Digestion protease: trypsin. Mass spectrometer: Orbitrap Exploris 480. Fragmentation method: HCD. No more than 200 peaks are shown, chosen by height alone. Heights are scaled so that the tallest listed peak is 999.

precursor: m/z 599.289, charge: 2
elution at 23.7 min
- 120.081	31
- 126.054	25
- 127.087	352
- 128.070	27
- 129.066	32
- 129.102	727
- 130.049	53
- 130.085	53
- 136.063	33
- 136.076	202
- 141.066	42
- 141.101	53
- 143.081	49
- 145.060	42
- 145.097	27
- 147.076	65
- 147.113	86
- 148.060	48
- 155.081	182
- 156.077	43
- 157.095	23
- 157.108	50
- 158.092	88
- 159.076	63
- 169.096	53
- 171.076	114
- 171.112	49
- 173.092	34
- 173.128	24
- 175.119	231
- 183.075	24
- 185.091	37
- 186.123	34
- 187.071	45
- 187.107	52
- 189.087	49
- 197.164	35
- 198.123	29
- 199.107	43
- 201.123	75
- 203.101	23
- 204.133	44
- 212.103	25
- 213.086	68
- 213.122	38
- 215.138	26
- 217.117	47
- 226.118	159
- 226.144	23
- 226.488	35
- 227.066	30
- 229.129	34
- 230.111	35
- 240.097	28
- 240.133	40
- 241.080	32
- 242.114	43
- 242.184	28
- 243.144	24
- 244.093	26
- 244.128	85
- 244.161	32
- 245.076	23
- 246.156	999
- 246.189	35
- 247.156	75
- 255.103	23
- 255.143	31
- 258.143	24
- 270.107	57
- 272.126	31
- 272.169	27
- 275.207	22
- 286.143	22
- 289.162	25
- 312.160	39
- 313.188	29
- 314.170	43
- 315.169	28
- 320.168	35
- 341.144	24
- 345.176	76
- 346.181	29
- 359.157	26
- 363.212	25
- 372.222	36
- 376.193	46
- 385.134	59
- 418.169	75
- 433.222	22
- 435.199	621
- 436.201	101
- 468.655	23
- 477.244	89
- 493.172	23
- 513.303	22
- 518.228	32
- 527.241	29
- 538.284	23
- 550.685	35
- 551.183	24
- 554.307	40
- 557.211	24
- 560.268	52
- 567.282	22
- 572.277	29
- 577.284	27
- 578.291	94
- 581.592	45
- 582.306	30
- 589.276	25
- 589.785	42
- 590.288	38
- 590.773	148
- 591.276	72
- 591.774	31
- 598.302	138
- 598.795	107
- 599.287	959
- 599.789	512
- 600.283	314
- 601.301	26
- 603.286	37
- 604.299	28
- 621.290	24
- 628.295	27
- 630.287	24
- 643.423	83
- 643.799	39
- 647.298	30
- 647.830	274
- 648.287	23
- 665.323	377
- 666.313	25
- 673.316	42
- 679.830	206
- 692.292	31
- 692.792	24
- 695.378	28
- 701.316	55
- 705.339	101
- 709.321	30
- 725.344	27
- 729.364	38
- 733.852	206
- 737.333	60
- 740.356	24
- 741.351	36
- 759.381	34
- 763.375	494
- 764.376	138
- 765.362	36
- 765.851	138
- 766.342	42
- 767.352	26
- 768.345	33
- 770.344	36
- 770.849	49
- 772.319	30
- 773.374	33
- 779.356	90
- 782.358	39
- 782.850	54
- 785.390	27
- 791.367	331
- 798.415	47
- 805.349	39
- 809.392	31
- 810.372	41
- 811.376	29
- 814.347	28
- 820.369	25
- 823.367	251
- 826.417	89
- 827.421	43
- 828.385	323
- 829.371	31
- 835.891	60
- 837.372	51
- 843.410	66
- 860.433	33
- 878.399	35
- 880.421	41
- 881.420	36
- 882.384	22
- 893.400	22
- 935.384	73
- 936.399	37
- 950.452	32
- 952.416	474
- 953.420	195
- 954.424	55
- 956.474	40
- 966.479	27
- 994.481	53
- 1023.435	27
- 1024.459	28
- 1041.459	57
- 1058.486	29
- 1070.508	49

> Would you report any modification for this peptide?
No, there is none to report.

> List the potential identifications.
RYDPAYADAR
Confidence: almost certain, 99%

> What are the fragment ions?
246.156 y2, 599.287 precursor²⁺, 435.199 b3, 599.789 precursor²⁺ iso1, 763.375 y7, 952.416 b8, 175.119 y1, 136.076 imm(Y), 953.420 b8 iso1, 590.773 precursor-NH3²⁺, 764.376 y7 iso1, 436.201 b3 iso1, 158.092 y1-NH3, 418.169 b3-NH3, 935.384 b8-NH3, 591.276 precursor-NH3²⁺ iso1, 1041.459 y9, 954.424 b8 iso2, 157.108 y1-H2O, 766.342 b6, 603.286 b5, 320.168 b2, 878.399 y8, 229.129 y2-NH3, 518.228 internal PAYAD, 591.774 precursor-NH3²⁺ iso2, 767.352 b6 iso1, 820.369 b7-NH3, 666.313 y6

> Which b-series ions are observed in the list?
b2, b3, b5, b6 and b8.

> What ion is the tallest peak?
m/z 246.156 is identified as y2, representing the last 2 residues (AR), charge 1+.